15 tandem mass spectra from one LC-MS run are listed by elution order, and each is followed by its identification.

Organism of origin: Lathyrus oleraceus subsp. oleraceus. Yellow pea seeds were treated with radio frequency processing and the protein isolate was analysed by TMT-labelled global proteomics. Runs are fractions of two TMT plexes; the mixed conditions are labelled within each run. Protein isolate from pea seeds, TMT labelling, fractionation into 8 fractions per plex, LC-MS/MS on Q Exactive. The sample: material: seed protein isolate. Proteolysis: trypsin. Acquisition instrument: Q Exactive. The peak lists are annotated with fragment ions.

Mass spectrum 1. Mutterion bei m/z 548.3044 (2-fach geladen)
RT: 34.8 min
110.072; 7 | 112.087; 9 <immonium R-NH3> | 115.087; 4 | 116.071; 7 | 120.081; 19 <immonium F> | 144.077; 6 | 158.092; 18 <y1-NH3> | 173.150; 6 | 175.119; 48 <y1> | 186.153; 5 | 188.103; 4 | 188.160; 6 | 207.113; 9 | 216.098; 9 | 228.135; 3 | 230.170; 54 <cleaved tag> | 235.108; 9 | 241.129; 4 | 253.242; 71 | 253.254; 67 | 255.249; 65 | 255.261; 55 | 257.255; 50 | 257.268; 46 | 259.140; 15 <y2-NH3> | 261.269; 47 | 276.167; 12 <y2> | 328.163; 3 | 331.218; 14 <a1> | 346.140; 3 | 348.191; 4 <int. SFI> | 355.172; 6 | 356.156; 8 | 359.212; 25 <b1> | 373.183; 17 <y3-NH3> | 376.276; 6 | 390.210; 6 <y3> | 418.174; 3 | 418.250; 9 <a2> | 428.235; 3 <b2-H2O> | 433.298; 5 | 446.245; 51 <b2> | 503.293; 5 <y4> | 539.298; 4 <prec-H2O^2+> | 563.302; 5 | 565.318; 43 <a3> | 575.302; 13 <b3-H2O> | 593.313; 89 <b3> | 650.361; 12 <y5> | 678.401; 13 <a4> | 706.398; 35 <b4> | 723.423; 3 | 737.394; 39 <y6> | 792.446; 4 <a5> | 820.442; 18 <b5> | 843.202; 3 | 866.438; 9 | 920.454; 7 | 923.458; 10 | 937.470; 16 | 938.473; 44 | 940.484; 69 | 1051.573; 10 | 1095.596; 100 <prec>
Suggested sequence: (tmt)-ESFINTR (almost certain)
Formula: C45[13C]4H79N12[15N]O15 | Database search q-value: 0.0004 | From protein: Glutathione S-transferase dhar3 (KIW84_053562, A0A9D4WTA4) | Location: 242-248 | Observed mass: 1094.594 Da | Order not shown by the fragments: none

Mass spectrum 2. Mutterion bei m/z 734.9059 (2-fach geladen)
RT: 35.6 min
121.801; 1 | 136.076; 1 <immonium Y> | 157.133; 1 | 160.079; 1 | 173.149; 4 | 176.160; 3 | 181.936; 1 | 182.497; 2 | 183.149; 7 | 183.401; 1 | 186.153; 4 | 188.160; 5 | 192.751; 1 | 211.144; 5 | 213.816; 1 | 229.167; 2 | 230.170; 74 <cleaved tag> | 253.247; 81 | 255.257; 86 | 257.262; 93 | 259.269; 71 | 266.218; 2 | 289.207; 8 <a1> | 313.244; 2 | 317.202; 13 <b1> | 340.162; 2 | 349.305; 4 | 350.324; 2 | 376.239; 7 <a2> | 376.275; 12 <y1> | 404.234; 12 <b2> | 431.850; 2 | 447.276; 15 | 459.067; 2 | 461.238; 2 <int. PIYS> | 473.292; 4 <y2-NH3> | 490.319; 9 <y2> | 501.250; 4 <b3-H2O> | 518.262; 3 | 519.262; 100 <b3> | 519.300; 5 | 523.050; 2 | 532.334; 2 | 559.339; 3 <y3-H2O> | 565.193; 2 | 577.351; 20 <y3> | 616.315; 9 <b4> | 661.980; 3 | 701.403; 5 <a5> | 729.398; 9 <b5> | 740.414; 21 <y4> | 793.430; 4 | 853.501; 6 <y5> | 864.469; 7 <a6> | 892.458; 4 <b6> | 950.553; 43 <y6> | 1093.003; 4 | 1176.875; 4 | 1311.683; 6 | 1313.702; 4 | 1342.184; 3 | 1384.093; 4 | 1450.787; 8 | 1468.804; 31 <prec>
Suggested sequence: (tmt)-SSDPIYSNK(tmt) (almost certain)
Formula: C59[13C]8H107N13[15N]2O21 | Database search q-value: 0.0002 | Observed mass: 1467.797 Da | Order not shown by the fragments: none

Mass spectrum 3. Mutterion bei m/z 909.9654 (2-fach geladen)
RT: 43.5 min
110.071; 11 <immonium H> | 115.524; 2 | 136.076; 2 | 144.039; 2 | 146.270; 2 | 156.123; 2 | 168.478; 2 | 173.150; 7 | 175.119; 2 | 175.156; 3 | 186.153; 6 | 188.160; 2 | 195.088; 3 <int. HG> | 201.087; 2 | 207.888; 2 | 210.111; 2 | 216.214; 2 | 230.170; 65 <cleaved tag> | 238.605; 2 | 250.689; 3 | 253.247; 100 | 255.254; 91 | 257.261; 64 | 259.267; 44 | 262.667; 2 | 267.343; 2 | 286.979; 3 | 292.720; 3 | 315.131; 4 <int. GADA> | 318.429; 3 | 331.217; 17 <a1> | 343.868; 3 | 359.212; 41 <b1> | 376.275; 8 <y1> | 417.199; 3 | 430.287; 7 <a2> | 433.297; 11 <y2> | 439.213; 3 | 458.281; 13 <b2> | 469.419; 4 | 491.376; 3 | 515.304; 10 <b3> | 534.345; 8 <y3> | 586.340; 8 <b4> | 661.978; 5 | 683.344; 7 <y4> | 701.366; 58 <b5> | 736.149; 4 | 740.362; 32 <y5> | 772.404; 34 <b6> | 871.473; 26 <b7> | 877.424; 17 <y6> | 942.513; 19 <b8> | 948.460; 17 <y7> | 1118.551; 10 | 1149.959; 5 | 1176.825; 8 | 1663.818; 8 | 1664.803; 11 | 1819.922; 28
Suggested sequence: [+229.1629]-EVGADAVAHGC[+45.9877]TGK[+229.1629] (highly likely)
Observed mass: 1817.916 Da

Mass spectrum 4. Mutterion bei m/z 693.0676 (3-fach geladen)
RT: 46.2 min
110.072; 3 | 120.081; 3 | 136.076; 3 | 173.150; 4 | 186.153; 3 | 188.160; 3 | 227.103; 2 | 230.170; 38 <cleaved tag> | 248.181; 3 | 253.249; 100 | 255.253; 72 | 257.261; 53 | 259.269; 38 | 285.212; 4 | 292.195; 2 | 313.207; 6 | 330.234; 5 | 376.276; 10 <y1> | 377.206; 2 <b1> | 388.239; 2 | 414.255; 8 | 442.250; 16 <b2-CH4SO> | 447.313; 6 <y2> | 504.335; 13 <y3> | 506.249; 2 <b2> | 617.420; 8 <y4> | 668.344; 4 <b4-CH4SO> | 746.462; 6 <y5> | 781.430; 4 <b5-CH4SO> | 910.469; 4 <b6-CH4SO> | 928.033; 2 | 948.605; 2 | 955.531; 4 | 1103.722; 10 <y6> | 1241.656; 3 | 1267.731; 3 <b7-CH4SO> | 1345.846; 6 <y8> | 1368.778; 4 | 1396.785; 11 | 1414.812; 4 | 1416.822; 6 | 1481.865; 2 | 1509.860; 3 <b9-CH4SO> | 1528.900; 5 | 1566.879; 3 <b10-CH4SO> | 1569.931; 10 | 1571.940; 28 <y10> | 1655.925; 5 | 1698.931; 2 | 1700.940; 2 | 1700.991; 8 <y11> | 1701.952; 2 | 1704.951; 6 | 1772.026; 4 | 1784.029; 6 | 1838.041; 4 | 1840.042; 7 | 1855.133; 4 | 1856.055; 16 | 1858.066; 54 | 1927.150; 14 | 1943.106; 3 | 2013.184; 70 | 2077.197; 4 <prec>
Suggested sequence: (tmt)-M(ox)EPELEK(tmt)EIGAK(tmt) (highly likely)
Formula: C83[13C]12H160N17[15N]3O28S | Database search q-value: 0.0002 | Observed mass: 2076.181 Da | Order not shown by the fragments: P3-E4, L5-E6

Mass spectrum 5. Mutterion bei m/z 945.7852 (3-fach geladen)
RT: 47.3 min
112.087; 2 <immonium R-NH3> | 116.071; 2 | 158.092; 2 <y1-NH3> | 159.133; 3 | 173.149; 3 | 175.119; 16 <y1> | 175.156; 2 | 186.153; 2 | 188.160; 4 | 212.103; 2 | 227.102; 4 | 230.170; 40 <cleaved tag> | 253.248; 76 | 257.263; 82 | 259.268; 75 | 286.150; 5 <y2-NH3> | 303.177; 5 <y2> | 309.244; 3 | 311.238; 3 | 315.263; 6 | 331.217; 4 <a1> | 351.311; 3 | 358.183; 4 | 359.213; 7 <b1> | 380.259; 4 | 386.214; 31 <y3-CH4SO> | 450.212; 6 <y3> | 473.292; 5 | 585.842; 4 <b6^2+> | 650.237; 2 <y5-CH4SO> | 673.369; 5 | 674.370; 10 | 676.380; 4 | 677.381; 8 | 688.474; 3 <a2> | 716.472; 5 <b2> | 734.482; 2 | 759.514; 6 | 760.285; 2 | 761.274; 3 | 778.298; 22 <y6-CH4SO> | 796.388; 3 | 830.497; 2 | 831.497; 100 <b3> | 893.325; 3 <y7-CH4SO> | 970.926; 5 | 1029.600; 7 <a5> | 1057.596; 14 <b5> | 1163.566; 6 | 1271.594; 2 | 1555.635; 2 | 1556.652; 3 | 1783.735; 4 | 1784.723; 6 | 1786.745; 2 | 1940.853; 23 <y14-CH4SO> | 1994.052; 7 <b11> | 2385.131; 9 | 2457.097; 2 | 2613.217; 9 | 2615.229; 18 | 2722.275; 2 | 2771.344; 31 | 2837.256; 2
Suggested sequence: [+229.1629]-EK[+229.1629]DPELTTC[+45.9877]K[+229.1629]DQC[+45.9877]DM[+15.9949]QR (highly likely)
From protein: p54 protein (p54, O49927) | Location: 30-46 | Observed mass: 2834.334 Da

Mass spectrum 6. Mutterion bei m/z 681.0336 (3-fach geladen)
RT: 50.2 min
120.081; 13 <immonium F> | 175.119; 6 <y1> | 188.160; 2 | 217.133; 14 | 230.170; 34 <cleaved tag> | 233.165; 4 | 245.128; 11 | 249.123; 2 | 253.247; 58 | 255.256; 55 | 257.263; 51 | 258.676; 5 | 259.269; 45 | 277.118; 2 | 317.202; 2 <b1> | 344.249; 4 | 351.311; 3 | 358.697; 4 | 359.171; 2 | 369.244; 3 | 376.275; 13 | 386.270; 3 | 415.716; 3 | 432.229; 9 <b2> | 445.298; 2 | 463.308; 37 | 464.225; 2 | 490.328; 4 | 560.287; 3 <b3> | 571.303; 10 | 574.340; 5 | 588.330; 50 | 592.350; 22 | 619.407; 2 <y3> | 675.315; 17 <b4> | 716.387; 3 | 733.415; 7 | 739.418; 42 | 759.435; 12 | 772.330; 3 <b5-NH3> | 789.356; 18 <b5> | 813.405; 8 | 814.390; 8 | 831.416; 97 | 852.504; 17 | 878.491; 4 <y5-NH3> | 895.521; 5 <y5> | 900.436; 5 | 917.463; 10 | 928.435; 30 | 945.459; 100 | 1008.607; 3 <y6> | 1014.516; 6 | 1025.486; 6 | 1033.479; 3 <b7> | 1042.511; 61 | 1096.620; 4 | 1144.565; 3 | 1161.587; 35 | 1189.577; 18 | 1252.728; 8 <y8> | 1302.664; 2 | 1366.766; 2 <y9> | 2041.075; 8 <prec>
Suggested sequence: (tmt)-SDQDNPFIFESK(tmt)R (highly likely)
Formula: C85[13C]8H143N21[15N]2O28 | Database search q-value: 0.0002 | Observed mass: 2040.079 Da | Order not shown by the fragments: P6-F7, F9-E10, S11-K12

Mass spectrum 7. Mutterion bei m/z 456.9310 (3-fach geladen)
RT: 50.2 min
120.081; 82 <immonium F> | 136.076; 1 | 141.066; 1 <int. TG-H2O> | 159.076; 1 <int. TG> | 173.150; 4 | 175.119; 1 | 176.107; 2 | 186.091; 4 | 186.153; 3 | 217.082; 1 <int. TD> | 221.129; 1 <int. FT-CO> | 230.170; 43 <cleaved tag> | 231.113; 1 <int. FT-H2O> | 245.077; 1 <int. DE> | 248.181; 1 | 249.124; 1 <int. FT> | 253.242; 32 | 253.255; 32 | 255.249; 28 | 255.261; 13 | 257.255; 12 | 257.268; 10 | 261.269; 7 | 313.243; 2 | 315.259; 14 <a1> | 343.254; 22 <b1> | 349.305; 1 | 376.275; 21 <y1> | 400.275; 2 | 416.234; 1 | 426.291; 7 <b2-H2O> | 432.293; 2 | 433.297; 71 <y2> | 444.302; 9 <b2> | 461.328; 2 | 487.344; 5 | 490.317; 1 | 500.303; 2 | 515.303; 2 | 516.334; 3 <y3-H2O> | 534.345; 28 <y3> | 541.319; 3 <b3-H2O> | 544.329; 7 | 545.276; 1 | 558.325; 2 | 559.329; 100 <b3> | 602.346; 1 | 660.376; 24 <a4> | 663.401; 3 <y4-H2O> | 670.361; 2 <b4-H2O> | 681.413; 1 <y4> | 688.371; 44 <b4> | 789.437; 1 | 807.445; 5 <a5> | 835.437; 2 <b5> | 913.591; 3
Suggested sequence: (tmt)-ITDEFTGK(tmt) (almost certain)
Formula: C56[13C]8H103N11[15N]2O19 | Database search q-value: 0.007 | Observed mass: 1367.771 Da | Order not shown by the fragments: none

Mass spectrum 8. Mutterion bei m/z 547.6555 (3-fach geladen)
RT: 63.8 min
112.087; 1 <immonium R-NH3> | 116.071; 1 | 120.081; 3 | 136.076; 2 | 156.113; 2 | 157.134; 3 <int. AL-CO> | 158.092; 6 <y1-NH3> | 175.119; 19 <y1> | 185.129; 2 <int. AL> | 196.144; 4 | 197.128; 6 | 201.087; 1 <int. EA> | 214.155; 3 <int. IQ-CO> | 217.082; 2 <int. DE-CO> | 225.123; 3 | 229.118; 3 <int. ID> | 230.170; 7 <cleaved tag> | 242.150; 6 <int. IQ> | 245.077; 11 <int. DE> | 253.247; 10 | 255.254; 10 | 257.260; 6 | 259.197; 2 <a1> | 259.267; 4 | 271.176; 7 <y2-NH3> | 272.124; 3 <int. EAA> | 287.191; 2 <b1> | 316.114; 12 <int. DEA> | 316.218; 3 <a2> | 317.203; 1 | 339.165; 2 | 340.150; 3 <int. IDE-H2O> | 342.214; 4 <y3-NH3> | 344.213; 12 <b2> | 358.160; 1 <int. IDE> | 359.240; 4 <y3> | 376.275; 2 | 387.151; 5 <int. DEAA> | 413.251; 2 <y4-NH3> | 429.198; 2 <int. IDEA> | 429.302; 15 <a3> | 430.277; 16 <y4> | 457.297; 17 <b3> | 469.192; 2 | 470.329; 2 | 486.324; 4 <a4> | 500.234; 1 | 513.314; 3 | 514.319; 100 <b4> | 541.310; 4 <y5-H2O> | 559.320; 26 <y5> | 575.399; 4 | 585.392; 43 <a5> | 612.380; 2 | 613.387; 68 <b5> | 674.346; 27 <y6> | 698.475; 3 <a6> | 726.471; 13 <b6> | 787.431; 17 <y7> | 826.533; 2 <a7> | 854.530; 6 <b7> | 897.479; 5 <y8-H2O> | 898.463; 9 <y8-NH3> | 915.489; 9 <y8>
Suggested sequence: (tmt)-GGIGVIQIDEAALR (almost certain)
Formula: C69[13C]4H126N19[15N]O22 | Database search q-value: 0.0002 | From protein: 5-methyltetrahydropteroyltriglutamate--homocysteine S-methyltransferase (KIW84_032937, A0A068LJH6) | Location: 597-610 | Observed mass: 1639.945 Da | Order not shown by the fragments: A12-L13

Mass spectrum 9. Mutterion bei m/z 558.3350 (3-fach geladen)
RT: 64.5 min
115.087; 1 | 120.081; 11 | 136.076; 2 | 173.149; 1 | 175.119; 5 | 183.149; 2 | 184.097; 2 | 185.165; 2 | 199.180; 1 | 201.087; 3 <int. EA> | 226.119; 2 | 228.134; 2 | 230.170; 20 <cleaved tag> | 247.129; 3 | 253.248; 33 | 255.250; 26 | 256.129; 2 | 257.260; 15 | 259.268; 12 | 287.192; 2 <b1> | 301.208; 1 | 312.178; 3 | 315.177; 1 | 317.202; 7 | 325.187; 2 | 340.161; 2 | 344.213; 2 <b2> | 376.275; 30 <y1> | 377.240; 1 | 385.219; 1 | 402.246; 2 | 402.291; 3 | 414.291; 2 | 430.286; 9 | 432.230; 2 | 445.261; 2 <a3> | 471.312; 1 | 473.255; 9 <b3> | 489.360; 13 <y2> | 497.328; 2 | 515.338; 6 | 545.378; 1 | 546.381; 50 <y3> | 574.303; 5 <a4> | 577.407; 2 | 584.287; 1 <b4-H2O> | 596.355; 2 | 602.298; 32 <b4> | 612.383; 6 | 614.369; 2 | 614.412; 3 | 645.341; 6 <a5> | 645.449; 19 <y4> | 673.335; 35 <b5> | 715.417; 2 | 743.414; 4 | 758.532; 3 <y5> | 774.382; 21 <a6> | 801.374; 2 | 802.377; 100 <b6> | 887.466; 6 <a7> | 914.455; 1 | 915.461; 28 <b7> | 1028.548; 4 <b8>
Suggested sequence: (tmt)-GGEEAELLVGLK(tmt) (almost certain)
Formula: C69[13C]8H131N15[15N]2O23 | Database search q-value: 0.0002 | Observed mass: 1671.983 Da | Order not shown by the fragments: none

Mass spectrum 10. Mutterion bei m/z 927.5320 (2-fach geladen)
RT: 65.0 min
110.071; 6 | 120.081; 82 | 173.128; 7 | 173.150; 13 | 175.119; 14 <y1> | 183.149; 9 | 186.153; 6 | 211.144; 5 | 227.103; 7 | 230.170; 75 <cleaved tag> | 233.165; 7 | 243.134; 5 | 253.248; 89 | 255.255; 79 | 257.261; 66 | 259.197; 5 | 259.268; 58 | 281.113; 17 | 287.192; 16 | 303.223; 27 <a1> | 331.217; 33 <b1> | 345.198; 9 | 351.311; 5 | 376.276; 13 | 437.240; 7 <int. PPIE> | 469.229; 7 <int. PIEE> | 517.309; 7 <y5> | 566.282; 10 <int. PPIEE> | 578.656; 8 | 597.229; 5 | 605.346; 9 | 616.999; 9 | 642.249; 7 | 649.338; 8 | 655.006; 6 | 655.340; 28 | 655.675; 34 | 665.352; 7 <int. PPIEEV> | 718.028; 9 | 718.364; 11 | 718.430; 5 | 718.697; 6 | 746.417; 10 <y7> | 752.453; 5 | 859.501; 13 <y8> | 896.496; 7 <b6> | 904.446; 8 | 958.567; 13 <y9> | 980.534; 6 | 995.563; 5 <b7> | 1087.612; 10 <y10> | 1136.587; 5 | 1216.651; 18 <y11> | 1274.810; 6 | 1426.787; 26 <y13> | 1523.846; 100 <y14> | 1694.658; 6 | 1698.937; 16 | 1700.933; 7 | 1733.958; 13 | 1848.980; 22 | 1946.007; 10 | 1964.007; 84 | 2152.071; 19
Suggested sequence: (tmt)-TPPIEEVIQTGVVSR (almost certain)
Formula: C79[13C]4H141N20[15N]O26 | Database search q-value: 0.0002 | Observed mass: 1853.049 Da | Order not shown by the fragments: P3-I4, Q9-T10, G11-S14

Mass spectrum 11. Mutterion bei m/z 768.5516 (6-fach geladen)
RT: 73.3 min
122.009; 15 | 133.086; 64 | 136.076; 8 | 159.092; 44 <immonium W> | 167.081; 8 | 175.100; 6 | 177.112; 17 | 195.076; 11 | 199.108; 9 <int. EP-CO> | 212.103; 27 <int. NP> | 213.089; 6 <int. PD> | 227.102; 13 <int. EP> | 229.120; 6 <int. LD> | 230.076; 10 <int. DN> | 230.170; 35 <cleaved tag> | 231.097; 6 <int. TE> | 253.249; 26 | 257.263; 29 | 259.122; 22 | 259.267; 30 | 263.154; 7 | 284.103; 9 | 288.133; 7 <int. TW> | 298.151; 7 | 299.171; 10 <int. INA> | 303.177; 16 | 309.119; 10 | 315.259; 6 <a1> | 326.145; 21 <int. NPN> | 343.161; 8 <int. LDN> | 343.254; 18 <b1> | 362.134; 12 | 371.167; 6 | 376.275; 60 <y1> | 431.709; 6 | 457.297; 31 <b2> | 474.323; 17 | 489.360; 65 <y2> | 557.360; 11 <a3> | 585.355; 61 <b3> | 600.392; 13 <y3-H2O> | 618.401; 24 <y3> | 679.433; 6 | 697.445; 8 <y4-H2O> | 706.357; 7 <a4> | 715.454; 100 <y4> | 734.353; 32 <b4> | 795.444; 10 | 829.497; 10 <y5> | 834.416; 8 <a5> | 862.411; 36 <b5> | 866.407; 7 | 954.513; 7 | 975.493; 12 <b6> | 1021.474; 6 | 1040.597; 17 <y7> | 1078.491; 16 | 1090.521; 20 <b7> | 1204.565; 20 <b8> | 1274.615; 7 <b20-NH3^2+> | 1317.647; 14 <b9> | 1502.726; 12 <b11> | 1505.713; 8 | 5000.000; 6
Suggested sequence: [+229.1629]-LNQC[+45.9877]QLDNINALEPDHRVESEAGLTETWNPNNPELK[+229.1629] (highly likely)
Observed mass: 4605.266 Da

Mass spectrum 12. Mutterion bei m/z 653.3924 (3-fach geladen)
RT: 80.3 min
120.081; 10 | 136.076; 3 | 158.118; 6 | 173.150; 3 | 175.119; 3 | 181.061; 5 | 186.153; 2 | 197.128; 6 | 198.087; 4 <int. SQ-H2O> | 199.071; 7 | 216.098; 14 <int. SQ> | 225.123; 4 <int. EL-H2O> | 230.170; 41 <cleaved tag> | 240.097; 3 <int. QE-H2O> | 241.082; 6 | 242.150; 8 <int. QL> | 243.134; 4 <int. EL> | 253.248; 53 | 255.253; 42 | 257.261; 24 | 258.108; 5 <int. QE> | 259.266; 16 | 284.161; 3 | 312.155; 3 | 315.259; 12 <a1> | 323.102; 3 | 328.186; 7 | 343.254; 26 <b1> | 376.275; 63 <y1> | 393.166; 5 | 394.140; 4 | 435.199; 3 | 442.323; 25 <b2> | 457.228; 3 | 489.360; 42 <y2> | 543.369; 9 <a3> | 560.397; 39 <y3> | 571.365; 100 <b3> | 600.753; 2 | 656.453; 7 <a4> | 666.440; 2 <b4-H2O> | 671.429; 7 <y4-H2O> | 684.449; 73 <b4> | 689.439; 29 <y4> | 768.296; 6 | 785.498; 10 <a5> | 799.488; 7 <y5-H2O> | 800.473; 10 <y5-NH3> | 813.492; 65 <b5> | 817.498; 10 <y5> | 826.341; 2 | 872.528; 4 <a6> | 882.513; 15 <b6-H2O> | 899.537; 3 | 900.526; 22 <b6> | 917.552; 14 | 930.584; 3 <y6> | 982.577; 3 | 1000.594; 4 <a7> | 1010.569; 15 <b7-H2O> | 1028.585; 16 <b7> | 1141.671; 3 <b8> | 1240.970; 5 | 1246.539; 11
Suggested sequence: (tmt)-IVELESQLQEALK(tmt) (almost certain)
Formula: C82[13C]8H154N18[15N]2O27 | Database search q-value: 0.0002 | From protein: Uncharacterized protein (KIW84_074098, A0A9D4VSV0) | Location: 944-956 | Observed mass: 1957.155 Da | Order not shown by the fragments: none

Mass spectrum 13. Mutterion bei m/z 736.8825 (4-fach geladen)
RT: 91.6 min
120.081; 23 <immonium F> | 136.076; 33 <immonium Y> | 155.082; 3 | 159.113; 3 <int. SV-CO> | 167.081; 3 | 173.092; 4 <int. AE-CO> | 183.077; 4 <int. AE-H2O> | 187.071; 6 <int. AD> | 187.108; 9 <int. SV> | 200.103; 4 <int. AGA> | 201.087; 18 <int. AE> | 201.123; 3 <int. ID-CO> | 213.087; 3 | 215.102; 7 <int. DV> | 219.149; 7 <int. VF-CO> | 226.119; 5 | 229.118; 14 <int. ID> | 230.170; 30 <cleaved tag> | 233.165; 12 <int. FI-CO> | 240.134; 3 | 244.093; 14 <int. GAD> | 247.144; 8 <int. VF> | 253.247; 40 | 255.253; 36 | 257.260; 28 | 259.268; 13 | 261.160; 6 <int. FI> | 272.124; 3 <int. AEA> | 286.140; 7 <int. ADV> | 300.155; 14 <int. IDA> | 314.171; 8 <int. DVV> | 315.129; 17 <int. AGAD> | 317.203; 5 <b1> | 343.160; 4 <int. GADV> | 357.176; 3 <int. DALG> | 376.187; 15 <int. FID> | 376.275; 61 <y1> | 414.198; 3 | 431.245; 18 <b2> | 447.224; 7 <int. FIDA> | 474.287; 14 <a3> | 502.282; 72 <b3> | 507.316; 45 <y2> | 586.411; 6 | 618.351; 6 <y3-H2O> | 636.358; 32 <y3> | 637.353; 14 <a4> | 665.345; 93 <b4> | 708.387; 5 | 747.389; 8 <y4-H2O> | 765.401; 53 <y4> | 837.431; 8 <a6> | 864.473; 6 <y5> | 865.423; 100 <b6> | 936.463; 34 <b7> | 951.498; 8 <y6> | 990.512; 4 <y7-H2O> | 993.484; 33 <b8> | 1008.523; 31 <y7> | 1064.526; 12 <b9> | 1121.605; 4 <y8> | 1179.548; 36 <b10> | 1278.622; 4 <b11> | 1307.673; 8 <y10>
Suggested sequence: (tmt)-SNAYAEAGADVVFIDALGSVEEMK(tmt) (almost certain)
Formula: C124[13C]8H208N28[15N]2O43S | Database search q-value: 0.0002 | From protein: Isocitrate lyase (KIW84_036285, A0A9D4Y472) | Location: 182-205 | Observed mass: 2943.501 Da | Order not shown by the fragments: A5-E6, V12-I14, D15-A16

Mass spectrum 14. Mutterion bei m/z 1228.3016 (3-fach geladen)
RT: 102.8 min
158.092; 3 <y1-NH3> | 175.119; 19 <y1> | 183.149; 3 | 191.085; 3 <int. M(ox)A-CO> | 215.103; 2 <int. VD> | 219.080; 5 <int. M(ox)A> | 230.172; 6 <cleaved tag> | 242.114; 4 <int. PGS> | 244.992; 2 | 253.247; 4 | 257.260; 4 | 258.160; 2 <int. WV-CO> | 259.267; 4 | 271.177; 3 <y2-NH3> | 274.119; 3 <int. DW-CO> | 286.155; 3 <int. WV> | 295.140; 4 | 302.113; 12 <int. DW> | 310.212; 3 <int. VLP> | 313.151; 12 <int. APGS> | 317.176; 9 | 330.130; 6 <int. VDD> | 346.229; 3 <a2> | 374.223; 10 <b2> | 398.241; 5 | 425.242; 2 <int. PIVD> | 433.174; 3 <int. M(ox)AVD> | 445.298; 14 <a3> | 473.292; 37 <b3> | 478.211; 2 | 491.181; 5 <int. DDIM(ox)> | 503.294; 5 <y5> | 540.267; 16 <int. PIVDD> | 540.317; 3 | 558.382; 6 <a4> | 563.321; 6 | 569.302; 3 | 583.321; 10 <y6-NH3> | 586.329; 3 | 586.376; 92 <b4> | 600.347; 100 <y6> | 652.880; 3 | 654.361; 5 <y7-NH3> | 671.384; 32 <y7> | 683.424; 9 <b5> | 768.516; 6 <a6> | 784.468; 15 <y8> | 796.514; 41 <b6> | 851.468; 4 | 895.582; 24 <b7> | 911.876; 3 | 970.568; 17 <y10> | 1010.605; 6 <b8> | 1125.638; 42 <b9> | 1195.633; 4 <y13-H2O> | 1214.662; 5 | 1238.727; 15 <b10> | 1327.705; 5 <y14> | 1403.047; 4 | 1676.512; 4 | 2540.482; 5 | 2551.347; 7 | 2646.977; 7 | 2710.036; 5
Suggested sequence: (tmt)-GSVLPIVDDIM(ox)AVDWVADDVNGADSVLAPGSAIR (highly likely)
Formula: C158[13C]4H261N40[15N]O54S | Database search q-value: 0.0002 | From protein: Stress-response A/B barrel domain-containing protein (KIW84_040625, A0A9D4X7K7) | Location: 128-161 | Observed mass: 3681.883 Da | Order not shown by the fragments: G1-S2, M11-V20, N21-D24, S25-V26, G30-I33

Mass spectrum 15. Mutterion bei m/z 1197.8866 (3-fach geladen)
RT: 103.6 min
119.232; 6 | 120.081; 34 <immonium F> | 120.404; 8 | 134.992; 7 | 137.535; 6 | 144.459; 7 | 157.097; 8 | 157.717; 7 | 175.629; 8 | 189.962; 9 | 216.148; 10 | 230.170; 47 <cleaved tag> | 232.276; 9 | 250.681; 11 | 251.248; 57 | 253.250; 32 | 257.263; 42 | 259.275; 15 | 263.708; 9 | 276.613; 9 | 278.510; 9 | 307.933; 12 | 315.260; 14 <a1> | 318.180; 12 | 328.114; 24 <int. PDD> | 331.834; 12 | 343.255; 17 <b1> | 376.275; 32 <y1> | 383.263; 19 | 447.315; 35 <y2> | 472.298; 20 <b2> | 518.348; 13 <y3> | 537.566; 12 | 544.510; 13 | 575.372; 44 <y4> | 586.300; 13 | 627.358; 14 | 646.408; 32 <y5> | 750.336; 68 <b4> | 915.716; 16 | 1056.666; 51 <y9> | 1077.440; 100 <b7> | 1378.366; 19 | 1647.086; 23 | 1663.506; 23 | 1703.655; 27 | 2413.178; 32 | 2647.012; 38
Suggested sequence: [+229.1629]-LEC[+45.9877]EPDDIC[+45.9877]DFELQAC[+45.9877]DTQPSLIAGAAK[+229.1629] (highly likely)
From protein: Aspartyl aminopeptidase (KIW84_054054, A0A9D4WUR9) | Location: 238-265 | Observed mass: 3590.638 Da